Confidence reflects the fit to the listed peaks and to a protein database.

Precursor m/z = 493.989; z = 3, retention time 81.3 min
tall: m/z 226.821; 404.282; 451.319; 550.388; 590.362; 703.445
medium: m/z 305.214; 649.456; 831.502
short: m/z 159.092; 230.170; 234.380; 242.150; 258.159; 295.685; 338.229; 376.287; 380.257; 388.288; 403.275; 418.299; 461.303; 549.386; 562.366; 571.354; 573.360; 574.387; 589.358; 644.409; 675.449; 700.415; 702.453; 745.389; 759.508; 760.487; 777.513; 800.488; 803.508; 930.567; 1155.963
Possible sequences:
1. [TMTpro]-VWIQVVK[TMTpro] (0.99)
Elemental formula: C59[13C]14H120N12[15N]4O15
Theoretical neutral mass: 1478.9470 Da
Intensity explained: 78%
Bond coverage: 6 of 6
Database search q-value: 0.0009
Measured neutral mass: 1478.945 Da
Residues the ladder does not order: none
Labelled peaks: [(451.319, "y1"), (550.388, "y2"), (649.456, "y3"), (777.513, "y4"), (404.282, "b1"), (590.362, "b2"), (703.445, "b3"), (831.502, "b4"), (930.567, "b5"), (759.508, "y4-H2O"), (760.487, "y4-NH3"), (376.287, "a1"), (562.366, "a2"), (675.449, "a3"), (803.508, "a4"), (242.150, "internal-IQ"), (159.092, "imm(W)"), (305.214, "cleaved tag")]

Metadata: The protease here was trypsin. The instrument was Orbitrap Fusion Lumos.